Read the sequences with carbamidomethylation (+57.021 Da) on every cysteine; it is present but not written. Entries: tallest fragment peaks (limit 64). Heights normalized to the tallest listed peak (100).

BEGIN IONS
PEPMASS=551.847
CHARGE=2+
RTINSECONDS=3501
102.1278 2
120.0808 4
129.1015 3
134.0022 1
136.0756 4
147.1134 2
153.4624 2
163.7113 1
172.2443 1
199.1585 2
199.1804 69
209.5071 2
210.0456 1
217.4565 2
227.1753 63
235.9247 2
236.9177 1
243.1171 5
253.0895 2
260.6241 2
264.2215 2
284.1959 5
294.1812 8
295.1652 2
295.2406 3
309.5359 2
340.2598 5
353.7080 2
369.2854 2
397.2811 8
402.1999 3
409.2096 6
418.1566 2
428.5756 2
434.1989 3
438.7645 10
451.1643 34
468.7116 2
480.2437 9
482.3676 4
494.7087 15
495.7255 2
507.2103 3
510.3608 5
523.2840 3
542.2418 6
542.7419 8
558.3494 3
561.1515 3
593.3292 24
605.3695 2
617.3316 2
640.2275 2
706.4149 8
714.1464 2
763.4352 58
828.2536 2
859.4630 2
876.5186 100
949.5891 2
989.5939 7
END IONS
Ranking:
1. LLLGILADFK [99%]
Modifications: none; Elemental formula: C54H91N11O13; Monoisotopic mass: 1101.6798 Da; Explained intensity: 74%; Bonds covered: 9 of 9
Peaks accounted for:
| m/z | ion |
|---|---|
| 120.0808 | imm. F |
| 129.1015 | y1-H2O |
| 147.1134 | y1 |
| 199.1804 | a2 |
| 227.1753 | b2 |
| 284.1959 | internal LLG |
| 294.1812 | y2 |
| 340.2598 | b3 |
| 353.7080 | y6++ |
| 369.2854 | a4 |
| 397.2811 | b4 |
| 409.2096 | y3 |
| 438.7645 | y8++ |
| 480.2437 | y4 |
| 482.3676 | a5 |
| 510.3608 | b5 |
| 593.3292 | y5 |
| 706.4149 | y6 |
| 763.4352 | y7 |
| 876.5186 | y8 |
| 989.5939 | y9 |

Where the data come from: Experimental condition: run type: standard. Ions fragmented via HCD. These are synthetic peptides, not a digest.